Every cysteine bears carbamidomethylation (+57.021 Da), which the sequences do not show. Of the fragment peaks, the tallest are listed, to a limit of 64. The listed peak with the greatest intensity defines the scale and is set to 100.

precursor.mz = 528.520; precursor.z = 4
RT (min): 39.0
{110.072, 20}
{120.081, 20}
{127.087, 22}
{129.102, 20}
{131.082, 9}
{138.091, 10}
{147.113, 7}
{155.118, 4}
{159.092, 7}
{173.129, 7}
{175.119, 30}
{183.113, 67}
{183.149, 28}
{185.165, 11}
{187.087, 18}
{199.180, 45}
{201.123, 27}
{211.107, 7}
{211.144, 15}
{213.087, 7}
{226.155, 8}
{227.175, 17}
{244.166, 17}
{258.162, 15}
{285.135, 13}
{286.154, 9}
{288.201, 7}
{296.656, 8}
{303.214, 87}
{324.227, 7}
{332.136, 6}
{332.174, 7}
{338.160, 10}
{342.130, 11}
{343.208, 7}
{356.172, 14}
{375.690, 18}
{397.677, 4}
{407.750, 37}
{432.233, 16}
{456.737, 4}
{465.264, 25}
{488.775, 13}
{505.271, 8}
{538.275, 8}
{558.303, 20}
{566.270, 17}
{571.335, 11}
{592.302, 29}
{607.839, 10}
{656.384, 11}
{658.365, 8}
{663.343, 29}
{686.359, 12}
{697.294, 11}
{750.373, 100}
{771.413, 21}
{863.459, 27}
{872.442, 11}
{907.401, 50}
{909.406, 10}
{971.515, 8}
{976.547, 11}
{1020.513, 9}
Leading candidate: EVAFHPDEPIIISASSDKR
Confidence: high
Not ruled out: none
Chemical formula: C93H147N25O31
Monoisotopic mass: 2110.0695 Da
Protein: U5 small nuclear ribonucleoprotein 40 kDa protein (SNRNP40, Q96DI7)
Residues: 332-350
Organism: Homo sapiens
Interpreted peaks: immonium H (110.07) | immonium F (120.08) | y1 (175.12) | internal PI-CO (183.15) | internal II-CO (199.18) | a2 (201.12) | b2-H2O (211.11) | internal PI (211.14) | internal PD (213.09) | internal II (227.18) | internal FH (285.14) | y5²⁺ (296.66) | y2 (303.21) | internal PII (324.23) | y6²⁺ (332.17) | internal PDE (342.13) | internal AFH (356.17) | y7²⁺ (375.69) | y8²⁺ (432.23) | y9²⁺ (488.78) | y4 (505.27) | b5-H2O (566.27) | y5 (592.30) | y12²⁺ (658.37) | y6 (663.34) | y7 (750.37) | y8 (863.46) | b8-H2O (907.40) | y9 (976.55)

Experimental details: Source organism: Homo sapiens. Fragmentation = HCD.